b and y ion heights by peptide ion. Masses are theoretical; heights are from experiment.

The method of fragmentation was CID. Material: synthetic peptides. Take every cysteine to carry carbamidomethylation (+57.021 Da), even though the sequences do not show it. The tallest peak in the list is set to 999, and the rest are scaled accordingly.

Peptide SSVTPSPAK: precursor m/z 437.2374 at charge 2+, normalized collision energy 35
mz=147.113 int=191 y1
mz=175.071 int=199 b2
mz=218.150 int=23 y2
mz=250.147 int=43 y5++
mz=274.140 int=116 b3
mz=300.671 int=20 y6++
mz=315.203 int=89 y3
mz=350.205 int=287 y7++
mz=375.187 int=489 b4
mz=393.721 int=99 y8++
mz=402.235 int=80 y4
mz=472.240 int=44 b5
mz=499.287 int=999 y5
mz=559.272 int=103 b6
mz=600.335 int=901 y6
mz=656.325 int=25 b7
mz=699.404 int=504 y7
mz=727.362 int=134 b8
mz=786.436 int=6 y8

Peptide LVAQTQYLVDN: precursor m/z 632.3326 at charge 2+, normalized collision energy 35
mz=213.160 int=49 b2
mz=248.088 int=283 y2
mz=284.197 int=15 b3
mz=347.156 int=133 y3
mz=412.255 int=58 b4
mz=460.240 int=195 y4
mz=513.303 int=89 b5
mz=623.304 int=560 y5
mz=641.362 int=123 b6
mz=751.362 int=43 y6
mz=804.425 int=180 b7
mz=852.410 int=116 y7
mz=917.509 int=301 b8
mz=980.468 int=23 y8
mz=1016.578 int=999 b9
mz=1051.505 int=8 y9
mz=1131.604 int=201 b10

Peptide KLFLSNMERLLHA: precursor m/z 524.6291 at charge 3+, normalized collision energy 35
mz=195.131 int=2 b3++
mz=227.114 int=130 y2
mz=227.145 int=130 y4++
mz=242.186 int=40 b2
mz=295.189 int=2 b5++
mz=305.195 int=30 y5++
mz=340.198 int=22 y3
mz=352.211 int=2 b6++
mz=369.716 int=5 y6++
mz=389.255 int=17 b3
mz=417.731 int=7 b7++
mz=435.237 int=26 y7++
mz=453.282 int=19 y4
mz=482.252 int=16 b8++
mz=492.258 int=42 y8++
mz=502.339 int=41 b4
mz=535.774 int=98 y9++
mz=560.303 int=35 b9++
mz=589.371 int=10 b5
mz=592.316 int=287 y10++
mz=609.383 int=52 y5
mz=616.845 int=85 b10++
mz=665.850 int=935 y11++
mz=673.387 int=347 b11++
mz=703.414 int=16 b6
mz=722.392 int=999 y12++
mz=738.426 int=34 y6
mz=741.916 int=61 b12++
mz=834.454 int=5 b7
mz=869.466 int=15 y7
mz=963.497 int=10 b8
mz=983.509 int=13 y8
mz=1070.541 int=35 y9
mz=1119.598 int=1 b9
mz=1183.625 int=10 y10
mz=1232.682 int=1 b10
mz=1330.694 int=1 y11
mz=1345.766 int=1 b11

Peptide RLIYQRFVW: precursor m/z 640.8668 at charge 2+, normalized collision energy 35
mz=205.097 int=367 y1
mz=270.192 int=84 b2
mz=304.166 int=115 y2
mz=304.171 int=115 y4++
mz=368.200 int=37 y5++
mz=383.277 int=205 b3
mz=415.753 int=848 b6++
mz=451.234 int=50 y3
mz=489.288 int=629 b7++
mz=506.274 int=94 y7++
mz=538.822 int=999 b8++
mz=546.340 int=201 b4
mz=607.335 int=165 y4
mz=674.398 int=221 b5
mz=735.394 int=67 y5
mz=830.500 int=80 b6
mz=898.457 int=204 y6
mz=977.568 int=68 b7
mz=1011.541 int=264 y7
mz=1076.636 int=617 b8
mz=1124.625 int=278 y8

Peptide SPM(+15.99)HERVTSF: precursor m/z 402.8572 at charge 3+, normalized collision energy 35
mz=166.086 int=253 y1
mz=185.092 int=4 b2
mz=235.097 int=23 b4++
mz=253.118 int=45 y2
mz=299.618 int=4 b5++
mz=305.171 int=1 y5++
mz=369.693 int=3 y6++
mz=377.669 int=22 b6++
mz=427.203 int=35 b7++
mz=438.222 int=4 y7++
mz=453.234 int=3 y4
mz=469.186 int=54 b4
mz=477.727 int=165 b8++
mz=521.243 int=999 b9++
mz=560.266 int=41 y9++
mz=598.229 int=2 b5
mz=609.336 int=3 y5
mz=738.378 int=3 y6
mz=754.330 int=1 b6
mz=853.398 int=1 b7
mz=875.437 int=1 y7
mz=954.446 int=1 b8

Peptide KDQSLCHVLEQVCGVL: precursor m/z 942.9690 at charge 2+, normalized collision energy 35
mz=372.188 int=1 b3
mz=448.222 int=30 y4
mz=459.220 int=1 b4
mz=541.277 int=4 b9++
mz=547.291 int=13 y5
mz=572.304 int=16 b5
mz=605.798 int=6 b10++
mz=657.321 int=18 y11++
mz=669.827 int=21 b11++
mz=675.349 int=21 y6
mz=713.863 int=6 y12++
mz=719.361 int=58 b12++
mz=732.334 int=30 b6
mz=757.379 int=6 y13++
mz=799.377 int=122 b13++
mz=804.392 int=22 y7
mz=821.408 int=29 y14++
mz=827.887 int=153 b14++
mz=869.393 int=95 b7
mz=877.422 int=999 b15++
mz=917.476 int=40 y8
mz=968.462 int=94 b8
mz=1016.544 int=6 y9
mz=1081.546 int=82 b9
mz=1153.603 int=30 y10
mz=1210.589 int=80 b10
mz=1313.634 int=24 y11
mz=1338.647 int=43 b11
mz=1426.718 int=4 y12
mz=1437.715 int=102 b12
mz=1513.750 int=6 y13
mz=1597.746 int=2 b13
mz=1641.809 int=7 y14
mz=1654.768 int=1 b14
mz=1756.836 int=3 y15

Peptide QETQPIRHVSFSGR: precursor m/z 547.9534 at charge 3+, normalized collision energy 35
mz=175.119 int=36 y1
mz=232.140 int=11 y2
mz=258.108 int=60 b2
mz=277.140 int=10 y5++
mz=319.172 int=32 y3
mz=326.674 int=36 y6++
mz=359.156 int=59 b3
mz=395.204 int=78 y7++
mz=427.230 int=35 b7++
mz=466.241 int=149 y4
mz=473.254 int=384 y8++
mz=487.215 int=443 b4
mz=495.759 int=66 b8++
mz=529.796 int=160 y9++
mz=553.273 int=620 y5
mz=578.323 int=999 y10++
mz=584.267 int=21 b5
mz=588.810 int=30 b10++
mz=642.352 int=175 y11++
mz=652.341 int=174 y6
mz=662.344 int=28 b11++
mz=692.876 int=926 y12++
mz=697.352 int=55 b6
mz=734.371 int=42 b13++
mz=757.397 int=98 y13++
mz=789.400 int=112 y7
mz=853.453 int=32 b7
mz=990.512 int=9 b8
mz=1058.585 int=1 y9

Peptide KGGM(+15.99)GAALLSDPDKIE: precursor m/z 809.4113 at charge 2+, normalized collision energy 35
mz=243.145 int=5 b3
mz=261.145 int=20 y2
mz=351.684 int=1 b8++
mz=389.239 int=62 y3
mz=390.181 int=18 b4
mz=408.226 int=6 b9++
mz=447.202 int=3 b5
mz=504.266 int=17 y4
mz=509.255 int=5 b11++
mz=515.277 int=6 y9++
mz=518.239 int=35 b6
mz=586.314 int=6 y11++
mz=589.276 int=35 b7
mz=601.319 int=640 y5
mz=615.295 int=10 b13++
mz=679.343 int=143 b14++
mz=688.342 int=22 y13++
mz=702.360 int=110 b8
mz=716.346 int=62 y6
mz=735.885 int=998 b15++
mz=745.364 int=117 y15++
mz=803.378 int=6 y7
mz=815.444 int=106 b9
mz=902.476 int=100 b10
mz=916.462 int=78 y8
mz=1017.503 int=999 b11
mz=1029.546 int=51 y9
mz=1100.583 int=40 y10
mz=1114.556 int=32 b12
mz=1171.620 int=10 y11
mz=1228.642 int=33 y12
mz=1229.583 int=184 b13
mz=1357.678 int=48 b14
mz=1375.677 int=9 y13
mz=1432.699 int=11 y14
mz=1470.762 int=6 b15
mz=1489.720 int=43 y15